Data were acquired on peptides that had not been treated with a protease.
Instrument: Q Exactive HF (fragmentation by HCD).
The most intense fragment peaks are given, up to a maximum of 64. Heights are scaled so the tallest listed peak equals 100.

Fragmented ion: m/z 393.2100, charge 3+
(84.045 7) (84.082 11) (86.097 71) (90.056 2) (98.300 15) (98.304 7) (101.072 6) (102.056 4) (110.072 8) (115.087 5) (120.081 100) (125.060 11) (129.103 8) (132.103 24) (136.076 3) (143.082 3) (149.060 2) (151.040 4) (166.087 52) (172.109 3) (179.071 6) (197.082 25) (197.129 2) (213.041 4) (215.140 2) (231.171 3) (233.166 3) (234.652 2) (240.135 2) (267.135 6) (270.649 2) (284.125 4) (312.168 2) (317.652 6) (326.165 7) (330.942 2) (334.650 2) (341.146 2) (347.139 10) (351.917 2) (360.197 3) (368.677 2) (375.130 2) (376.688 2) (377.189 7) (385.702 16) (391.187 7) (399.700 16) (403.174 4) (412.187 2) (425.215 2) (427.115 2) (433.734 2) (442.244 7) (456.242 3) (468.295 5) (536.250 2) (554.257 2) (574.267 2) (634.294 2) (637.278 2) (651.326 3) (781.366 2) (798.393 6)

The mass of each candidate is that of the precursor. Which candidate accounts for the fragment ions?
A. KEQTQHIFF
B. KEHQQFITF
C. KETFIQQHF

KEHQQFITF, option B.

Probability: 0.90
Assignments: 166.087 is y1, 267.135 is y2, 651.326 is b5, 326.165 is b5²⁺, 798.393 is b6, 399.700 is b6²⁺, 456.242 is b7²⁺, 240.135 is b2-H2O, 634.294 is b5-NH3, 317.652 is b5-NH3²⁺, 781.366 is b6-NH3, 391.187 is b6-NH3²⁺, 197.129 is int. IT-H2O, 215.140 is int. IT, 84.045 is E-H2O immonium, 84.082 is K-NH3 immonium, 86.097 is L/I immonium, 101.072 is Q immonium, 102.056 is E immonium, 110.072 is H immonium, 120.081 is F immonium